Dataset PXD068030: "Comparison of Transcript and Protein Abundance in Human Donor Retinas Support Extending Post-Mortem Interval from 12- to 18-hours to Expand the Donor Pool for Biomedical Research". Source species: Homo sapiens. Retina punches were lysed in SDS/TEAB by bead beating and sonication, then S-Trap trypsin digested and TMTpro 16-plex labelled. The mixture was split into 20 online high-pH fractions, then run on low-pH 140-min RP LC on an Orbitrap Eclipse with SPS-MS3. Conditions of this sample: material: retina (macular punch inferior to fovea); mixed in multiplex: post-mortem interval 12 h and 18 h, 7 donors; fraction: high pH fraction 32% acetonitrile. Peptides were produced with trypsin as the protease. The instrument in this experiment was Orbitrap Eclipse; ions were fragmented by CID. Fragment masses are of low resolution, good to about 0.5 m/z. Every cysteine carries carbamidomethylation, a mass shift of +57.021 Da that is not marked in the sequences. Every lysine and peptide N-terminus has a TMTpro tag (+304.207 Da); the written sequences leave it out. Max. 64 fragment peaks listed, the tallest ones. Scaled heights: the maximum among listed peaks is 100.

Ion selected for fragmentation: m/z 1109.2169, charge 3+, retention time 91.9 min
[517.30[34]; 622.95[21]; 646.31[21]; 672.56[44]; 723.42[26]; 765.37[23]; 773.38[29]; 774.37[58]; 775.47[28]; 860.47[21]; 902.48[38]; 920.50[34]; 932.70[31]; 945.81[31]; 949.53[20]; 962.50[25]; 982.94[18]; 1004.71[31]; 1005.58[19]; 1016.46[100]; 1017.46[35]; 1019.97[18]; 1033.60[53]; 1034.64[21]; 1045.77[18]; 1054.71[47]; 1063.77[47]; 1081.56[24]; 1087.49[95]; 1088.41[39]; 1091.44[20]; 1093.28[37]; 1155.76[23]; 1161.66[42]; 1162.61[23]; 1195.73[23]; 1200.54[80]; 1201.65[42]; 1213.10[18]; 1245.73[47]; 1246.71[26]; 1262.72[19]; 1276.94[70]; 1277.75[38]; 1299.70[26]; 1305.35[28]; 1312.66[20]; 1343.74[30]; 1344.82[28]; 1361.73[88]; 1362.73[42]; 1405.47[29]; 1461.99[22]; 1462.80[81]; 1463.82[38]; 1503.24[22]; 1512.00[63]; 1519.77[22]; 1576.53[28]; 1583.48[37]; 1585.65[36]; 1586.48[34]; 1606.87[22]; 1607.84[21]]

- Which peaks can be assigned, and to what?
  y4 517.30 | y5 646.31 | y7 774.37 | y8 902.48 | y9 1016.46 | y10 1087.49 | y11 1200.54 | y12 1299.70 | y16^2+ 860.47 | y18^2+ 932.70 | y19^2+ 982.94 | y25^2+ 1312.66 | b4 773.38 | b5 920.50 | b6 1033.60 | b7 1161.66 | b8 1262.72 | b9 1361.73 | b10 1462.80 | b11 1519.77 | b12 1606.87 | b15^2+ 949.53 | b17^2+ 1063.77 | b19^2+ 1155.76 | b20^2+ 1213.10 | b22^2+ 1305.35 | b24^2+ 1405.47 | b26^2+ 1512.00 | b27^2+ 1576.53 | b9-18 1343.74 | b17-18^2+ 1054.71 | b21^2+ or y24^2+ 1276.94 | y7 isotope 775.47 | y9 isotope 1017.46 | b6 isotope 1034.64 | y10 isotope 1088.41 | b7 isotope 1162.61 | y11 isotope 1201.65 | b9-18 isotope 1344.82 | b9 isotope 1362.73 | b10 isotope 1463.82 | b12 isotope 1607.84

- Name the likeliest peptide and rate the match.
  SYFAFLQTVTGSGM[Oxidation]SEVIANQGAENVER, probability 99%

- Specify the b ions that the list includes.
  b4, b5, b6, b7, b8, b9, b10, b11, b12, b15, b17, b19, b20, b22, b24, b26 and b27.